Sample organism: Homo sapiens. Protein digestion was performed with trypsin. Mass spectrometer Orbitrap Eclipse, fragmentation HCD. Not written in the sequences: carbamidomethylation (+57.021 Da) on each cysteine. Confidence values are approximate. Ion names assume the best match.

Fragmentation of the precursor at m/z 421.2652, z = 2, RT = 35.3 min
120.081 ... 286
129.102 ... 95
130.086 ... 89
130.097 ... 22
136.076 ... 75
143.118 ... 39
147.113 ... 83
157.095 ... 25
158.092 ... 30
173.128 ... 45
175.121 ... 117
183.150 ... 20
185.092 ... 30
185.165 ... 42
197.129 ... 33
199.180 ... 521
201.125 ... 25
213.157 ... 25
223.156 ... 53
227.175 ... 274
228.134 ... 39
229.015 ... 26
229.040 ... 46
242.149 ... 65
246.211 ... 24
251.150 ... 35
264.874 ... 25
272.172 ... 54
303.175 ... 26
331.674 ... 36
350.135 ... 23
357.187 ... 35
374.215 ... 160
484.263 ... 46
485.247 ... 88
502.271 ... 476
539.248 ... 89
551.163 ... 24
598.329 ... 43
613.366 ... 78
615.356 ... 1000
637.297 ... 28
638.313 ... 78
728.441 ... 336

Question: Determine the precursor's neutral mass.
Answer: The calculation (m/z − 1.00728) × 2 returns 840.516 Da.

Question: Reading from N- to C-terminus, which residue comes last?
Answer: It is arginine (R).

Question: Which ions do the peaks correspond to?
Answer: 615.36 = y5 | 199.18 = a2 | 502.27 = y4 | 728.44 = y6 | 227.18 = b2 | 374.22 = y3 | 175.12 = y1 | 485.25 = y4-NH3 | 242.15 = IQ internal | 484.26 = y4-H2O | 598.33 = y5-NH3 | 357.19 = y3-NH3 | 158.09 = y1-NH3 | 303.18 = y2

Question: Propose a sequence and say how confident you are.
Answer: ILIQAQR (98%)

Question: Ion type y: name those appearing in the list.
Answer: y1, y2, y3, y4, y5 and y6.